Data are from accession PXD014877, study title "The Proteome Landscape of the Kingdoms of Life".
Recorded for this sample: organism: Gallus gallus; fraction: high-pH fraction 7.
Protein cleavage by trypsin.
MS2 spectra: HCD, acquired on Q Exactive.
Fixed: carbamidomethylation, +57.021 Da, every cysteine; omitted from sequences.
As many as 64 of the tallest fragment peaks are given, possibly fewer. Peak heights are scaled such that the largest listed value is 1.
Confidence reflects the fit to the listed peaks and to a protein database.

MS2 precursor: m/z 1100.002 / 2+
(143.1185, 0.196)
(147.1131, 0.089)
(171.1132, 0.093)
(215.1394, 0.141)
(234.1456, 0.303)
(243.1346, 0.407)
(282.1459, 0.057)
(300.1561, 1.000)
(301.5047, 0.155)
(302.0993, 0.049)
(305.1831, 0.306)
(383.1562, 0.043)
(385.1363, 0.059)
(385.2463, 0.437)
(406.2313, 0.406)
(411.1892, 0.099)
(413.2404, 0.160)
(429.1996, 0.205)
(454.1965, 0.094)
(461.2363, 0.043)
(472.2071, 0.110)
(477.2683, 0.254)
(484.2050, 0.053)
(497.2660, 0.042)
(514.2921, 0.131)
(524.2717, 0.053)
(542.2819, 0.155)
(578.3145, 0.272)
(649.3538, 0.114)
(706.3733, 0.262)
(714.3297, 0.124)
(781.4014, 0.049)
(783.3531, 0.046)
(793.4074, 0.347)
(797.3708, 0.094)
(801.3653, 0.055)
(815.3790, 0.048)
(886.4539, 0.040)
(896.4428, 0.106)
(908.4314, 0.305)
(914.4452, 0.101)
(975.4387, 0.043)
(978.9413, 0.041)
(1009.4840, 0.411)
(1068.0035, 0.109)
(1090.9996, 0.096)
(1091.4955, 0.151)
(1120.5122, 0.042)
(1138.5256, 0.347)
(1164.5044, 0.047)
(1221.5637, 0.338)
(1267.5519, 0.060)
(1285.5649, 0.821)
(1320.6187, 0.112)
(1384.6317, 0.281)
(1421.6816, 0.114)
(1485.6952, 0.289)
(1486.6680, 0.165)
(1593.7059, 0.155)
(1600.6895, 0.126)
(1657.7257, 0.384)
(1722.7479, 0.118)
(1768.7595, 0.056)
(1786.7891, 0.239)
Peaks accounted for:
y1 +K: 147.11
y2 +S: 234.15
y3 +A: 305.18
y4 +T: 406.23
y5 +A: 477.27
y6 +T: 578.31
y7 +A: 649.35
y8 +G: 706.37
y9 +S: 793.41
y10 +D: 908.43
y11 +T: 1009.48
y12 +E: 1138.53
y13 +M[Oxidation]: 1285.56
y14 +V: 1384.63
y17 +GDT: 1657.73
y20 2+ +GIE: 978.94
b2 +LE: 243.13
b3 +G: 300.16
b4 +I: 413.24
b5 +E: 542.28
b7 +GD: 714.33
b8 +T: 815.38
b9 +V: 914.45
b17: 1722.75
y12-H2O: 1120.51
y13-CH4SO: 1221.56
y13-H2O: 1267.55
y15-CH4SO: 1421.68
y18-H2O: 1768.76
b3-H2O: 282.15
b5-H2O: 524.27
b8-H2O: 797.37
b9-H2O: 896.44
b15-CH4SO: 1486.67
a2: 215.14
a4: 385.25
a5: 514.29
a9: 886.45
precursor-CH4SO 2+: 1068.00
precursor-H2O 2+: 1091.00
precursor-NH3 2+: 1091.50
int GI-CO: 143.12
int GI: 171.11
int EGD: 302.10
int EGIE: 429.20
Shortlist:
  LEGIEGDTVM[Oxidation]ETDSGATATASK (confidence 0.99)
Mods: oxidation on M10 | Molecular formula: C88H147N23O40S | Calculated mass: 2197.9896 Da | Intensity explained: 84% | Species: Gallus gallus | Measured neutral mass: 2197.989 Da | Residues the ladder does not order: L1-E2, G6-D7